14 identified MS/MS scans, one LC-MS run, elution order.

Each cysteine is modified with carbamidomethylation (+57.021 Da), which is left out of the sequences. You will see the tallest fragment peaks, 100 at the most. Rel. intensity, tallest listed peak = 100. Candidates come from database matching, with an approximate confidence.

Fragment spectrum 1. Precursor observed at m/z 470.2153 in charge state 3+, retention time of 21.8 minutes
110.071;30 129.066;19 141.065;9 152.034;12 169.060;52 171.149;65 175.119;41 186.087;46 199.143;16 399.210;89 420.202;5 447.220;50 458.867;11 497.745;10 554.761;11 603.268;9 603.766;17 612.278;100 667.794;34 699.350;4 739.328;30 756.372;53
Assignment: GQDNTHGNSVSHR
Probability correct: 0.99
PTMs: none
Calculated mass: 1407.6240 Da
Mass error: +0.1 ppm
Bonds covered: 8 of 12
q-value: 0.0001
Order not fixed by the main ion series: G1-Q2, N8-V10, S11-H12
Peak annotations:
- 110.071: immonium H
- 169.060: b2-NH3
- 175.119: y1
- 186.087: b2
- 399.210: y3
- 447.220: y8++
- 497.745: y9++
- 554.761: y10++
- 603.268: y11-H2O++
- 603.766: y11-NH3++
- 612.278: y11++
- 667.794: y12-NH3++
- 699.350: y6
- 756.372: y7

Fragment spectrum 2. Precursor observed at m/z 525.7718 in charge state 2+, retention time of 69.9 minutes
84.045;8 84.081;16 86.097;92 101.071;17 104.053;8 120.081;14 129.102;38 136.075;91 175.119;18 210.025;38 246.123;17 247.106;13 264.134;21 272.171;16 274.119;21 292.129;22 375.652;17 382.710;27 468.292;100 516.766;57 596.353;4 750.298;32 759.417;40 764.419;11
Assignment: QYYQPVPR
Probability correct: 0.99
PTMs: none
Calculated mass: 1049.5294 Da
Mass error: -0.4 ppm
Bonds covered: 5 of 7
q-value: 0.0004
Order not fixed by the main ion series: Q1-Y2, P5-V6
Peak annotations:
- 84.045: immonium Q-NH3
- 101.071: a1
- 136.075: immonium Y
- 175.119: y1
- 264.134: a2
- 272.171: y2
- 274.119: b2-H2O
- 292.129: b2
- 468.292: y4
- 516.766: precursor-H2O++
- 596.353: y5
- 759.417: y6

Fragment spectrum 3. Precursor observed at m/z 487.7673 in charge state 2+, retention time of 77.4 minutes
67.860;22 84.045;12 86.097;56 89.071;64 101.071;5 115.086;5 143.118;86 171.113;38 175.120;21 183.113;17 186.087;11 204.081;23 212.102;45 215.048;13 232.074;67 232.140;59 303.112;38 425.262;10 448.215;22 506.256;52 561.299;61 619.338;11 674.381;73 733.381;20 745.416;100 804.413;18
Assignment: GLANITTER
Probability correct: 0.99
PTMs: none
Calculated mass: 973.5193 Da
Mass error: +0.8 ppm
Bonds covered: 5 of 8
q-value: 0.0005
Order not fixed by the main ion series: G1-L2, T6-E8
Peak annotations:
- 84.045: immonium E-H2O
- 86.097: immonium L/I
- 143.118: a2
- 171.113: b2
- 175.120: y1
- 506.256: y4
- 619.338: y5
- 733.381: y6
- 804.413: y7

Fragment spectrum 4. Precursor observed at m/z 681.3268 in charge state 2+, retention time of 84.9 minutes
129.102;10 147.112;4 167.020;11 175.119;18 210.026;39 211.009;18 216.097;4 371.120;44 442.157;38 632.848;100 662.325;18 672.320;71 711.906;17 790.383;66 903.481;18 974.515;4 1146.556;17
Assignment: QSGDAIQQEMVR
Probability correct: 0.99
PTMs: none
Calculated mass: 1360.6405 Da
Mass error: -1.1 ppm
Bonds covered: 6 of 11
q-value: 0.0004
Order not fixed by the main ion series: Q1-S2, G3-D4, Q8-V11
Peak annotations:
- 175.119: y1
- 216.097: b2
- 371.120: b4-NH3
- 442.157: b5-NH3
- 662.325: y5
- 672.320: precursor-H2O++
- 790.383: y6
- 903.481: y7
- 974.515: y8
- 1146.556: y10

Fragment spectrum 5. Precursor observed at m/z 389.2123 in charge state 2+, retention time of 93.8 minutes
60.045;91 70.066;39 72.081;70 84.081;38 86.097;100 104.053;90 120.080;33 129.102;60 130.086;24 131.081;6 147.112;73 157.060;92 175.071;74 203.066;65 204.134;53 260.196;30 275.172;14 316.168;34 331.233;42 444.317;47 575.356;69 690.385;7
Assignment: SDMLALK
Probability correct: 0.99
PTMs: none
Calculated mass: 776.4102 Da
Mass error: -0.2 ppm
Bonds covered: 6 of 6
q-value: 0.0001
Order not fixed by the main ion series: none
Peak annotations:
- 60.045: a1
- 84.081: immonium K-NH3
- 86.097: immonium L/I
- 104.053: immonium M
- 129.102: y1-H2O
- 130.086: y1-NH3
- 147.112: y1
- 175.071: a2
- 203.066: b2
- 260.196: y2
- 316.168: internal MLA
- 331.233: y3
- 444.317: y4
- 575.356: y5
- 690.385: y6

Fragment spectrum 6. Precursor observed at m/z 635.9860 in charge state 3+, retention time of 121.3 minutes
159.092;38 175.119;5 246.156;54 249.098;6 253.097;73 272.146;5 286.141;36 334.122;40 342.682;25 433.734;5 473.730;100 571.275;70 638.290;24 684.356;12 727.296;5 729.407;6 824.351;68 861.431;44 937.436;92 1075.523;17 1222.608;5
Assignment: NRYHLFDVSQEQELK
Probability correct: 0.90
PTMs: none
Calculated mass: 1904.9381 Da
Mass error: -1.0 ppm
Bonds covered: 5 of 14
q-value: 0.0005
Order not fixed by the main ion series: N1-H4, S9-K15
Peak annotations:
- 286.141: b4++
- 342.682: b5++
- 473.730: b7++
- 571.275: b4
- 684.356: b5
- 861.431: y7
- 1075.523: y9
- 1222.608: y10

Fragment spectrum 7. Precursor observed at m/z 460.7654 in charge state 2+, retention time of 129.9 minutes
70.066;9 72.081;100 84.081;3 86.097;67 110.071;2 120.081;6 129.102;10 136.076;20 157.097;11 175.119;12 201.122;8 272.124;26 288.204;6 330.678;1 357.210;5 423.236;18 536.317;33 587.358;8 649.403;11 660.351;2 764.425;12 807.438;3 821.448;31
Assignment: VGDILFTR
Probability correct: 0.99
PTMs: none
Calculated mass: 919.5127 Da
Mass error: +3.8 ppm
Bonds covered: 6 of 7
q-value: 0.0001
Order not fixed by the main ion series: F6-T7
Peak annotations:
- 72.081: immonium V
- 86.097: immonium L/I
- 120.081: immonium F
- 129.102: a2
- 157.097: b2
- 175.119: y1
- 272.124: b3
- 423.236: y3
- 536.317: y4
- 649.403: y5
- 764.425: y6
- 821.448: y7

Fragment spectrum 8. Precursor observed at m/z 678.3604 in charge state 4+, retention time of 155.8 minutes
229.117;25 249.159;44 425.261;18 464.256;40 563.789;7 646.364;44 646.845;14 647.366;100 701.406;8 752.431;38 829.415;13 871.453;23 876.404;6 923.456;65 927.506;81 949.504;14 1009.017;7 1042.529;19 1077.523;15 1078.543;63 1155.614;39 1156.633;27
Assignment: VPKEQLGISTTTYHLDPEYLHIR
Probability correct: 0.90
PTMs: none
Calculated mass: 2709.4126 Da
Mass error: -0.0 ppm
Bonds covered: 9 of 22
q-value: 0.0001
Order not fixed by the main ion series: V1-G7, S9-T10, T11-Y13, P17-E18, Y19-L20, H21-R23
Peak annotations:
- 229.117: internal LD
- 425.261: y3
- 464.256: y7++
- 646.845: y10++
- 701.406: y5
- 752.431: b7
- 829.415: y13++
- 923.456: y15++
- 927.506: y7
- 1042.529: y8
- 1078.543: b19-NH3++
- 1155.614: y9

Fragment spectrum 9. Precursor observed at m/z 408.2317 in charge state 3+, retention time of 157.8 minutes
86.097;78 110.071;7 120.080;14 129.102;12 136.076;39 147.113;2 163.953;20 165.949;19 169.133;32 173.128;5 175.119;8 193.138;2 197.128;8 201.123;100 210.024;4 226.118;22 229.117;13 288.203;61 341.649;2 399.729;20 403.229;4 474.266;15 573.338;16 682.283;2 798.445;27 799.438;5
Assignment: DLPVPQVADLR
Probability correct: 0.99
PTMs: none
Calculated mass: 1221.6717 Da
Mass error: +1.3 ppm
Bonds covered: 7 of 10
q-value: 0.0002
Order not fixed by the main ion series: D1-L2, P3-V4, P5-Q6
Peak annotations:
- 86.097: immonium L/I
- 169.133: internal PV-CO
- 175.119: y1
- 197.128: internal PV
- 201.123: a2
- 226.118: internal PQ
- 229.117: b2
- 288.203: y2
- 399.729: y7++
- 403.229: y3
- 474.266: y4
- 573.338: y5
- 798.445: y7

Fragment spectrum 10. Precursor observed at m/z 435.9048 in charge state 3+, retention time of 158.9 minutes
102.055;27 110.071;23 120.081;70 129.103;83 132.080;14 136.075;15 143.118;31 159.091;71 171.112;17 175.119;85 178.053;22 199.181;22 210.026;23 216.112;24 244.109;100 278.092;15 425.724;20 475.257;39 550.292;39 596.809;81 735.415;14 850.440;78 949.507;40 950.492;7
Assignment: LGWVDGKDFLR
Probability correct: 0.99
PTMs: none
Calculated mass: 1304.6877 Da
Mass error: +3.7 ppm
Bonds covered: 7 of 10
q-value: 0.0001
Order not fixed by the main ion series: G6-K7, D8-L10
Peak annotations:
- 120.081: immonium F
- 143.118: a2
- 159.091: immonium W
- 171.112: b2
- 175.119: y1
- 216.112: internal GW-CO
- 244.109: internal GW
- 425.724: y7++
- 475.257: y8++
- 550.292: y4
- 596.809: y10++
- 735.415: y6
- 850.440: y7
- 949.507: y8

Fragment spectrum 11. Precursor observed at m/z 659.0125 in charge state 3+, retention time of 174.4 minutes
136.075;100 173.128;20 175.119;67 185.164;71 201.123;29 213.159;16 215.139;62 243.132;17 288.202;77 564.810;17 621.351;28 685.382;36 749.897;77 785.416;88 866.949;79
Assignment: ELYAEQLIQAGRIDAER
Probability correct: 0.90
PTMs: none
Calculated mass: 1974.0171 Da
Mass error: -0.7 ppm
Bonds covered: 7 of 16
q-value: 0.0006
Order not fixed by the main ion series: E1-L2, I8-E16
Peak annotations:
- 136.075: immonium Y
- 175.119: y1
- 215.139: a2
- 243.132: b2
- 564.810: y10++
- 621.351: y11++
- 685.382: y12++
- 749.897: y13++
- 785.416: y14++
- 866.949: y15++

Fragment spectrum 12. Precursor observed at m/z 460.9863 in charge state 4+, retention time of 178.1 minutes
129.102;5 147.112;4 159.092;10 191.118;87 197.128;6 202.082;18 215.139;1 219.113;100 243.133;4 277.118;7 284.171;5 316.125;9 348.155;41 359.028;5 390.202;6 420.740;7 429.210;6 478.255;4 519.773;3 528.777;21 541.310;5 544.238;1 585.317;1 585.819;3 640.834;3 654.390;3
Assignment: SNNLDQLTDWLKEHK
Probability correct: 0.99
PTMs: none
Calculated mass: 1839.9115 Da
Mass error: +2.5 ppm
Bonds covered: 12 of 14
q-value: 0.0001
Order not fixed by the main ion series: S1-N2, K12-E13
Peak annotations:
- 129.102: y1-H2O
- 147.112: y1
- 159.092: immonium W
- 202.082: b2
- 284.171: y2
- 316.125: b3
- 420.740: y6++
- 429.210: b4
- 478.255: y7++
- 519.773: y8-H2O++
- 528.777: y8++
- 541.310: y4
- 544.238: b5
- 585.317: y9++
- 640.834: y10-NH3++
- 654.390: y5

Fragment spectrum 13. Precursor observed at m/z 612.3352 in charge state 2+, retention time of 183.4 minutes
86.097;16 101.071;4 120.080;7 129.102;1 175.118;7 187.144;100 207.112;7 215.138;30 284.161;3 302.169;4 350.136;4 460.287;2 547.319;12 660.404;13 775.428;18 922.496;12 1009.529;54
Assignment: TLSFDLSSVVR
Probability correct: 0.99
PTMs: none
Calculated mass: 1222.6558 Da
Mass error: +0.1 ppm
Bonds covered: 7 of 10
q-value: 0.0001
Order not fixed by the main ion series: T1-L2, S8-V10
Peak annotations:
- 86.097: immonium L/I
- 120.080: immonium F
- 175.118: y1
- 187.144: a2
- 215.138: b2
- 284.161: b3-H2O
- 302.169: b3
- 350.136: internal SFD
- 460.287: y4
- 547.319: y5
- 660.404: y6
- 775.428: y7
- 922.496: y8
- 1009.529: y9

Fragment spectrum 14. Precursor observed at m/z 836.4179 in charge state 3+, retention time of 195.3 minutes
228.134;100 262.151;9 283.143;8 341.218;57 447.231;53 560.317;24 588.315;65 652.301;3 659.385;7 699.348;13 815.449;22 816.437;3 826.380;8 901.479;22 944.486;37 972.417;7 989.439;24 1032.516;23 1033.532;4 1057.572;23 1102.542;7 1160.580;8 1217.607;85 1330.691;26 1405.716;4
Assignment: QGGAHEVFYISGGFLEVQPNMVK
Probability correct: 0.90
PTMs: none
Calculated mass: 2506.2315 Da
Mass error: +0.2 ppm
Bonds covered: 8 of 22
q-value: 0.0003
Order not fixed by the main ion series: Q1-F8, S11-G13, V17-Q18, P19-K23
Peak annotations:
- 588.315: y5
- 652.301: b13++
- 699.348: y6-NH3
- 815.449: y7
- 826.380: b8
- 944.486: y8
- 972.417: b9-NH3
- 989.439: b9
- 1057.572: y9
- 1102.542: b10
- 1405.716: y13
Likely co-fragmented peptide: LNILGQMNQVIGQSR/2 at m/z 835.95, with b2 228.134, y2 262.151, b3 341.218, y4 447.231, y5 560.317, y6 659.385, y8 901.479, y10 1160.580, y11 1217.607, y12 1330.691

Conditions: Source species: Pseudomonas putida KT2440. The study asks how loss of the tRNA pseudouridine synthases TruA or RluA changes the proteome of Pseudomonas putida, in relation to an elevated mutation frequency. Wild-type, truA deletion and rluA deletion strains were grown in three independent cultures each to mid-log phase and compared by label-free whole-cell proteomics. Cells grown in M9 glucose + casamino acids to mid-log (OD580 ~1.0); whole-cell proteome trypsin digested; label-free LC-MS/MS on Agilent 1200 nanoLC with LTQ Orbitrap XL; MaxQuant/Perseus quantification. Sample conditions: strain: PaW85 (KT2440 isogenic); material: whole cells; genotype: truA deletion; medium: M9 glucose + casamino acids; time: mid-log phase. The proteins underwent trypsin digestion. Analysis was carried out on LTQ Orbitrap XL.